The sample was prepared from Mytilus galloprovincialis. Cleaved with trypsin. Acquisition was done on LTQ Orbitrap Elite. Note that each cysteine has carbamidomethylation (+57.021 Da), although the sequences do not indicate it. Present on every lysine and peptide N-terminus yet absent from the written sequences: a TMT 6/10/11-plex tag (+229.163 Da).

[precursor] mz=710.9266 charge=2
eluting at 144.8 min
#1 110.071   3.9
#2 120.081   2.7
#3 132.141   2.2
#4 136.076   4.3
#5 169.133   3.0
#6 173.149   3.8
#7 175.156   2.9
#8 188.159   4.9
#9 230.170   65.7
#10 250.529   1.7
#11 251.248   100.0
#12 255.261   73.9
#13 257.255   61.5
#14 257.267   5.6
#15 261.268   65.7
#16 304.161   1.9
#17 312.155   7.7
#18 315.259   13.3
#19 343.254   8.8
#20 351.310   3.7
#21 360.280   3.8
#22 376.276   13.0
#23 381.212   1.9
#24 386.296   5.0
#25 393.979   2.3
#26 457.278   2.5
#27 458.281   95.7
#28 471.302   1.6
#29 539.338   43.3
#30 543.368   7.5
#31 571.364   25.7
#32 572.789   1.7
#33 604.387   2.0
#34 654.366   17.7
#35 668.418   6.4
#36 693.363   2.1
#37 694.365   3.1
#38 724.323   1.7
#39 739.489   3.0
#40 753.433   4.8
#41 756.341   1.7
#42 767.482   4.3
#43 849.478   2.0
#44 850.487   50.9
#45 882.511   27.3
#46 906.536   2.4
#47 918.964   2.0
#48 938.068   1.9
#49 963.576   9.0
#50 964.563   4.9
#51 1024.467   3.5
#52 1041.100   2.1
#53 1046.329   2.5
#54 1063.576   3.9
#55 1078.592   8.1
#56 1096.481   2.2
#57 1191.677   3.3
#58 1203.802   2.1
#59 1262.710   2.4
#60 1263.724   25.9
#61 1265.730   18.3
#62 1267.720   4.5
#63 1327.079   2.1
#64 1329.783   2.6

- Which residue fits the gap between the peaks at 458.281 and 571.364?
  The interval measures 113.083 and matches leucine or isoleucine (L/I), residue mass 113.084.

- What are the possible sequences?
  LDLPVDYK (0.99)

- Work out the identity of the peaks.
  458.281 (b2); 230.170 (intact tag); 850.487 (y5); 539.338 (y2); 882.511 (b6); 571.364 (b3); 654.366 (y3); 315.259 (a1); 376.276 (y1); 963.576 (y6); 343.254 (b1); 1078.592 (y7); 312.155 (int. PVD); 543.368 (a3); 668.418 (b4); 753.433 (y4); 767.482 (b5); 136.076 (immonium Y); 739.489 (a5)